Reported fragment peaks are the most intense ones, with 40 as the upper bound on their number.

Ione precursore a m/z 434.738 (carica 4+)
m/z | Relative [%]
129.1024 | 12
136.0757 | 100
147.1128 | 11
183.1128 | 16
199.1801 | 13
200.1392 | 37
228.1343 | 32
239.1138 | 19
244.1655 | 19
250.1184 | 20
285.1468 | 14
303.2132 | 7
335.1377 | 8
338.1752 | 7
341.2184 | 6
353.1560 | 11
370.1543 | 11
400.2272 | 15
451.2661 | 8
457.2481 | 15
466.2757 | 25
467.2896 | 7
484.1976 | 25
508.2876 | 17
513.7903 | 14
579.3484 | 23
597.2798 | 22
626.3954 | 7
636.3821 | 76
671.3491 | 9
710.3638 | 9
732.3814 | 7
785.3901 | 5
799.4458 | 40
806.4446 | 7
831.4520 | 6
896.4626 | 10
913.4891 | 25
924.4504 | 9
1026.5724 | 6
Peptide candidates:
1. MTHNLLLNYGLYRK	secure
Chemical formula: C79H126N22O20S | Calculated mass: 1734.9239 Da | Matched intensity: 73%
Annotation: 129.1024 y1-H2O+, 136.0757 immonium Y, 147.1128 y1+, 200.1392 internal NL-CO, 228.1343 internal NL, 239.1138 internal TH, 303.2132 y2+, 335.1377 internal NYG, 341.2184 internal NLL, 353.1560 internal THN, 370.1543 b3+, 400.2272 y6++, 457.2481 y7++, 466.2757 y3+, 484.1976 b4+, 513.7903 y8++, 597.2798 b5+, 636.3821 y5+, 710.3638 b6+, 799.4458 y6+, 896.4626 y7-NH3+, 913.4891 y7+, 1026.5724 y8+

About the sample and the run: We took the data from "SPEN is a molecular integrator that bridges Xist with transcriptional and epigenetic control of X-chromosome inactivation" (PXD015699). The sample under study is from Mus musculus. Sample details: material: nuclear extract; extract: GFP-trap immunoprecipitate. The peptides result from digestion with trypsin. Instrument and fragmentation method: Q Exactive HF-X, HCD.